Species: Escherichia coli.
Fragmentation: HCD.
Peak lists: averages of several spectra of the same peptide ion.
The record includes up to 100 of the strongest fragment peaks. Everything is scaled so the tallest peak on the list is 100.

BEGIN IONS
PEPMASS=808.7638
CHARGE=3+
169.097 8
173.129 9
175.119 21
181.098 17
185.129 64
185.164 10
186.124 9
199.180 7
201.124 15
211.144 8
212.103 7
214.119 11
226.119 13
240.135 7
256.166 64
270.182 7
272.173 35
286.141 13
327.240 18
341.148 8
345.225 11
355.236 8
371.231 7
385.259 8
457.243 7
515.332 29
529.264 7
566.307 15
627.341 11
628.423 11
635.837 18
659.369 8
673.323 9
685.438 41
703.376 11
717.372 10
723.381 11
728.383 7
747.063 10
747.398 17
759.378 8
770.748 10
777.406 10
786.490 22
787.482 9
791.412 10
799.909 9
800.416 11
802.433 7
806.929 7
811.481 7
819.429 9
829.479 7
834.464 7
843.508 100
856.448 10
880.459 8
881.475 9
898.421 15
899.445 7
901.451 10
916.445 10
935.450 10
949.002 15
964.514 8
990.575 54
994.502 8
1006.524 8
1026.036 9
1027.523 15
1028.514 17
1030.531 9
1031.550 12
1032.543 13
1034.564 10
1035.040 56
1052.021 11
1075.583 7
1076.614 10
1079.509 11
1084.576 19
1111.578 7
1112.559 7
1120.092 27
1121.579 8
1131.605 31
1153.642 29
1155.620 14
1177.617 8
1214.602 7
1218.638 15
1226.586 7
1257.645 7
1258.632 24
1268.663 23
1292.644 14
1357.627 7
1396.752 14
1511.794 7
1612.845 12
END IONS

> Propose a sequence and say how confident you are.
LAAVGDK[+58.0055]VTDKDYFGTGLGIAVR (99%)

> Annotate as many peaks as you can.
y1 at 175.119; y3 at 345.225; y5 at 515.332; y6 at 628.423; y7 at 685.438; y8 at 786.490; y9 at 843.508; y10 at 990.575; y11 at 1153.642; y12 at 1268.663; y13 at 1396.752; y14 at 1511.794; y15 at 1612.845; y15^2 at 806.929; y16^2 at 856.448; b2 at 185.129; b3 at 256.166; b4 at 355.236; b10 at 1028.514; b14^2 at 791.412; y14-H2O^2 at 747.398; y21-H2O^2 at 1111.578; b20-H2O^2 at 1031.550; a4 at 327.240; int VT-CO at 173.129; int VT at 201.124; y8 isotope at 787.482